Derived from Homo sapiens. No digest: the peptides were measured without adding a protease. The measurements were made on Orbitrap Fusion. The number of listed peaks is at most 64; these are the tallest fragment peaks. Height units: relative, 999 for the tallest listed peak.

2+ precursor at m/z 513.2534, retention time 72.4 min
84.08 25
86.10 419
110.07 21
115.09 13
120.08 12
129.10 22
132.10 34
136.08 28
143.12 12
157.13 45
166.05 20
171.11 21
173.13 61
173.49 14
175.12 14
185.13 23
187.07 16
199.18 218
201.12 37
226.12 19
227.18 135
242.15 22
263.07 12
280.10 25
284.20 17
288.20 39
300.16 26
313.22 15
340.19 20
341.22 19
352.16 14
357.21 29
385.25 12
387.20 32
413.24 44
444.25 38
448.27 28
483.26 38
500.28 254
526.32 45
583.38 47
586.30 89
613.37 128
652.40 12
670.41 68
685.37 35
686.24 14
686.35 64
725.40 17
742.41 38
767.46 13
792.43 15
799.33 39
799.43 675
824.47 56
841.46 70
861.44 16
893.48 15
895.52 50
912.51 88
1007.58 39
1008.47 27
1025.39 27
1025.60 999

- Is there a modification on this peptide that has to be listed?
  Yes. To report: oxidation on M9.

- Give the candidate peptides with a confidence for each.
  1) LLLGDAYNM(ox) [strong, 90%]
2) ILADVFSNM(ox) [very weak, 5%]

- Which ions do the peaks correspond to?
  166.05 = y1; 280.10 = y2; 686.24 = y6; 799.33 = y7; 227.18 = b2; 263.07 = y2-NH3; 199.18 = a2; 86.10 = immonium L/I; 136.08 = immonium Y
Probably co-isolated: LLGEIPDRL, charge 2, m/z 513.30; its peaks: 132.10 = y1; 284.20 = b3; 288.20 = y2; 413.24 = b4; 500.28 = y4; 526.32 = b5; 613.37 = y5; 742.41 = y6; 799.43 = y7; 912.51 = y8